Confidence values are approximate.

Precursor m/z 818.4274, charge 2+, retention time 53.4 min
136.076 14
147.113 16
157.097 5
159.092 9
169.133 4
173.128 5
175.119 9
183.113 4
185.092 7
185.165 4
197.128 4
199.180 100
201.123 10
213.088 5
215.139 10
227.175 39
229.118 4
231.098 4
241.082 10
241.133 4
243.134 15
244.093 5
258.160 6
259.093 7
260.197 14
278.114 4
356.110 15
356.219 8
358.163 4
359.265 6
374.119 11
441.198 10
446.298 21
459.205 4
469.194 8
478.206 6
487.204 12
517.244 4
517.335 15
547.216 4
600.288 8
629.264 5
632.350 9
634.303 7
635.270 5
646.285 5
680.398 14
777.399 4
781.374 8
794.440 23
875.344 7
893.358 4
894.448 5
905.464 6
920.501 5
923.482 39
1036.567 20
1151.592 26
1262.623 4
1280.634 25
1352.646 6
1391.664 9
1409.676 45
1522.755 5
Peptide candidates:
#1 IIEEDIENYASVIK - 99%
PTMs: none; Molecular formula: C73H118N16O26; Monoisotopic mass: 1634.8403 Da; Error: -0.0 ppm; Matched intensity: 77%; Stretches of unproven order: none
Explained peaks:
ion	m/z
immonium Y	136.076
y1	147.113
a2	199.180
int(DI-CO)	201.123
int(IE-CO)	215.139
b2	227.175
int(DI)	229.118
int(EE-CO)	231.098
int(EE-H2O)	241.082
int(IE)	243.134
int(EN)	244.093
int(EE)	259.093
y2	260.197
int(NY)	278.114
int(EED-H2O)	356.110
b3	356.219
int(EDI)	358.163
y3	359.265
int(EED)	374.119
y4	446.298
int(IEED)	487.204
y5	517.335
b5	600.288
y6	680.398
y7	794.440
y8-H2O	905.464
y8	923.482
y9	1036.567
y10	1151.592
y11-H2O	1262.623
y11	1280.634
y12-H2O	1391.664
y12	1409.676
y13	1522.755

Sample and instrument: Protein cleavage by trypsin. Tandem mass spectra were obtained on Orbitrap Fusion Lumos.